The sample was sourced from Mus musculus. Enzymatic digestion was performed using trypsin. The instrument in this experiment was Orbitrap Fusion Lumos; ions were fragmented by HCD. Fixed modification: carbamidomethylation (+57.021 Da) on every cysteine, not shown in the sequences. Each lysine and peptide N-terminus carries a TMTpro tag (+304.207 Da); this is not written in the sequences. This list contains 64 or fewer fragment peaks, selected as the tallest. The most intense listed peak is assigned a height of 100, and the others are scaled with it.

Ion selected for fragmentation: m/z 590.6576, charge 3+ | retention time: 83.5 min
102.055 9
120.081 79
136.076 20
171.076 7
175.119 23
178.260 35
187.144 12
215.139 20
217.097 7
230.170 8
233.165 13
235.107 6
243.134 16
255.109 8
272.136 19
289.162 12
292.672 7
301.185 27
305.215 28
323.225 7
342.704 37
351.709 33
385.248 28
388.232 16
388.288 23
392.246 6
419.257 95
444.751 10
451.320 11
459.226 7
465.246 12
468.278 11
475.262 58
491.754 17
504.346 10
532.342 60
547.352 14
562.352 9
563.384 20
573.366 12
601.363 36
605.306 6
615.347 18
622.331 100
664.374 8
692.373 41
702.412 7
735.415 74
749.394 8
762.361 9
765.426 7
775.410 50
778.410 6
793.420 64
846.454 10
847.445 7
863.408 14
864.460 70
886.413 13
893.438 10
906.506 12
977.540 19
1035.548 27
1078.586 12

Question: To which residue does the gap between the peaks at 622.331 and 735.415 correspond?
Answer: The distance between the peaks is 113.084, which fits the residue mass of leucine or isoleucine (L/I), 113.084.

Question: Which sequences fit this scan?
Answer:
1. NLCTLELFSVNR - 99%

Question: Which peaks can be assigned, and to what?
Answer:
622.33: y5
419.26: b1
120.08: imm F
735.42: y6
864.46: y7
793.42: b4
532.34: b2
475.26: y4
775.41: b4-H2O
692.37: b3
305.22: intact tag
1035.55: b6
175.12: y1
215.14: int TL
272.14: y2-NH3
977.54: y8
388.23: y3
243.13: int LE
187.14: int TL-CO
906.51: b5
289.16: y2
1078.59: y9
846.45: y7-H2O
504.35: a2
102.06: imm E
664.37: a3
765.43: a4
217.10: int FS-H2O
605.31: y5-NH3
235.11: int FS

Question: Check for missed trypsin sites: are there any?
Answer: There are none.